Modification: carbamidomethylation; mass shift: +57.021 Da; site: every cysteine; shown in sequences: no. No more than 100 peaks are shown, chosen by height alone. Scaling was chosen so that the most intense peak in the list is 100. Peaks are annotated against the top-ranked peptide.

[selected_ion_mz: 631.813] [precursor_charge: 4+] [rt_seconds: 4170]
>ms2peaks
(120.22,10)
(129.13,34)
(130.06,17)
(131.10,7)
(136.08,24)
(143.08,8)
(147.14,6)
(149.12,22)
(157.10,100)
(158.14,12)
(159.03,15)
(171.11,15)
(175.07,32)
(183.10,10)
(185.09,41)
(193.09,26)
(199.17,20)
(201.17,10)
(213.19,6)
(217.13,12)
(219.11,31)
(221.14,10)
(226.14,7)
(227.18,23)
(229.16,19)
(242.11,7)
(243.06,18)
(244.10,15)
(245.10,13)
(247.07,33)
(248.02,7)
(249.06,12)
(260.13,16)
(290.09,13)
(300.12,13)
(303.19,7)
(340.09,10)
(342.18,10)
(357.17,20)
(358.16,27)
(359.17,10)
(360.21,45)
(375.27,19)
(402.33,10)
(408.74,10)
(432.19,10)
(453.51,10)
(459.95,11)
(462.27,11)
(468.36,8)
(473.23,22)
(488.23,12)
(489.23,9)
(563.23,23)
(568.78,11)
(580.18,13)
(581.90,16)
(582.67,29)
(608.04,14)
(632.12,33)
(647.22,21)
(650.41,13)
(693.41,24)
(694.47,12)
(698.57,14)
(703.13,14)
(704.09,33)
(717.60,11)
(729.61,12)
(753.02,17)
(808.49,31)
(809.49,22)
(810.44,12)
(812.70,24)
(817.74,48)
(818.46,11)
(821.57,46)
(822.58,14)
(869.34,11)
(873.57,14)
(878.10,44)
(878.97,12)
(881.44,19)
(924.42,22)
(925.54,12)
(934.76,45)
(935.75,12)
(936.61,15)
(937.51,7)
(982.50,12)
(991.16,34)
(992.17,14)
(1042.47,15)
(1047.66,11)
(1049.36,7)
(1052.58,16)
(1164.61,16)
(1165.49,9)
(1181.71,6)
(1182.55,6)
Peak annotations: 157.10 = a2 or y1-18; 175.07 = y1; 185.09 = b2; 300.12 = b3; 357.17 = y3-18; 358.16 = y3-17; 375.27 = y3; 462.27 = y4; 563.23 = y5; 650.41 = y6; 717.60 = y12(2+) or b19(3+); 753.02 = y13(2+); 821.57 = y14(2+); 878.10 = y15(2+); 924.42 = y8; 925.54 = y8+i; 934.76 = y16(2+); 991.16 = y17(2+); 1047.66 = y18(2+); 1052.58 = y9; 1181.71 = y10
Best hit: ALDMLLILHADHEQNCSTSTVR
Posterior probability: 99%
PTMs: only the fixed ones
Monoisotopic mass: 2523.2210 Da
Matched intensity: 31%
Bonds covered: 16 of 21
Taxon: Mycolicibacterium smegmatis
Residues whose order the peaks leave open: A1-L2, A10-H12, N15-C16, T20-V21

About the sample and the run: The analysed material came from Mycolicibacterium smegmatis. Experimental condition: material: whole cells; medium: Middlebrook 7H9; time: mid-exponential phase (OD600 0.8); genotype: nagA deletion mutant. Protein digestion was performed with trypsin. Recorded on Orbitrap Fusion. Fragment m/z values are accurate only to about 0.5.